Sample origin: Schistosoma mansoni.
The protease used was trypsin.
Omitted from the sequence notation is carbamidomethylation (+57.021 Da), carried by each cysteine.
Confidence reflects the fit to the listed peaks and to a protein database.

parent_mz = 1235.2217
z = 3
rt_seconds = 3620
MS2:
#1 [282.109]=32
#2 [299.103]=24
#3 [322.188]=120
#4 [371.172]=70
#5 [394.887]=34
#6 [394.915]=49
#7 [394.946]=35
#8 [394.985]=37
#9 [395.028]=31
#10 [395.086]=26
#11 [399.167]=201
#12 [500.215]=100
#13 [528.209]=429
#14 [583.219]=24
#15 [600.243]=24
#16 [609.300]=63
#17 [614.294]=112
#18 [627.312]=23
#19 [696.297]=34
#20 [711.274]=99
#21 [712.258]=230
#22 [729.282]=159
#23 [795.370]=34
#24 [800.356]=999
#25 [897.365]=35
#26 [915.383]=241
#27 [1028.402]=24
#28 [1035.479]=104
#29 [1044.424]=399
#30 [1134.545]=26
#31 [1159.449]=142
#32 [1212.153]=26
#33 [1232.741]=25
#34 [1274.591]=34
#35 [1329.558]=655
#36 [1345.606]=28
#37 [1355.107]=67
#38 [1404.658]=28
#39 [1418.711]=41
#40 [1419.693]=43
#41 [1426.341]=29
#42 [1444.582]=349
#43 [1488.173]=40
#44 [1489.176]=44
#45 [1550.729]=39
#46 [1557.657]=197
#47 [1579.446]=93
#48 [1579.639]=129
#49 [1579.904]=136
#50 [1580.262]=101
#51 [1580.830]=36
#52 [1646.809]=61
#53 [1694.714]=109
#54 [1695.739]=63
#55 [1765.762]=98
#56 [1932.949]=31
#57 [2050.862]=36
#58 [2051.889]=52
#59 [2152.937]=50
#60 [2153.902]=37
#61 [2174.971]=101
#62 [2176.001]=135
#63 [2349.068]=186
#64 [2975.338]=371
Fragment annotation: y2 = 322.19 | y4 = 614.29 | y6 = 800.36 | y7 = 915.38 | y8 = 1044.42 | y9 = 1159.45 | y11 = 1329.56 | y12 = 1444.58 | y13 = 1557.66 | y14 = 1694.71 | y15 = 1765.76 | y18 = 2051.89 | y19 = 2152.94 | y21 = 2349.07 | y28 = 2975.34 | y28++ = 1488.17 | b5 = 600.24 | b6 = 729.28 | b8 = 897.37 | y25-H2O++ = 1345.61 | b3-NH3 = 282.11 | b5-NH3 = 583.22 | b6-H2O = 711.27 | b6-NH3 = 712.26 | int(PDW) = 399.17 | int(PDWE) = 528.21 | int(PDWEPA) = 696.30
Call: NSPDWEPAVSGNTPVTGTQAHIDGLDEN[Deamidated]GEYEFR
Confidence: confident, 99%
PTMs: deamidation on N28
Calculated monoisotopic mass: 3702.6346 Da
Mass error: +2.3 ppm
Share of listed intensity explained: 73%
Precursor neutral mass: 3702.643 Da
Residues the ladder does not order: N1-W5, P7-A8, V9-T13, P14-V15, G17-Q19, G24-L25, G29-E30, Y31-E32, F33-R34